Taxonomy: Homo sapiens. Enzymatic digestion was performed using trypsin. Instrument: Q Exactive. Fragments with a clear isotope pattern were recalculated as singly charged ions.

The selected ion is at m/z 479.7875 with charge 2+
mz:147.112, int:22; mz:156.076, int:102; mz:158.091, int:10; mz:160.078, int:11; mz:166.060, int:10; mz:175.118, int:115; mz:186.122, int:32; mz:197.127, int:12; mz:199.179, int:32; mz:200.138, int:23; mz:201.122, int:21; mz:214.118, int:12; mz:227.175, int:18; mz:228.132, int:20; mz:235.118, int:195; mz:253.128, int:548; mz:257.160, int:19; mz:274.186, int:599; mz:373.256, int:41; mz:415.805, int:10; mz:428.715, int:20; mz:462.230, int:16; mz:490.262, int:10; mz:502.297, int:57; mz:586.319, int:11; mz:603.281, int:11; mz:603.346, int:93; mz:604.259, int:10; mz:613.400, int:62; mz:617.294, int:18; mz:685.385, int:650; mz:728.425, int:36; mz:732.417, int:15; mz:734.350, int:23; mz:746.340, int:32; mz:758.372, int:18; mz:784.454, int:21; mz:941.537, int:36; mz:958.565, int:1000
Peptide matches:
- NLKTDLVR, probability 90%
- NLKTLDVR, probability 5%
The order of two neighbouring residues is in doubt.
Modified residues: none; Molecular formula: C41H75N13O13; Precursor mass error: -0.3 ppm; Intensity explained: 66%; Bonds covered: 5 of 7; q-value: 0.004; Source protein: Striatin-4 (STRN4, Q9NRL3); Protein's organism: Homo sapiens; Precursor neutral mass: 957.560 Da; Order not shown by the fragments: N1-L2, D5-L6
Matched peaks for the leading candidate: y1-17 (158.091); y1 (175.118); a2 (200.138); b2 (228.132); y2-17 (257.160); y2 (274.186); y4 (502.297); y5-17 (586.319); y5 (603.346); b6 (685.385); b7 (784.454); parent (958.565)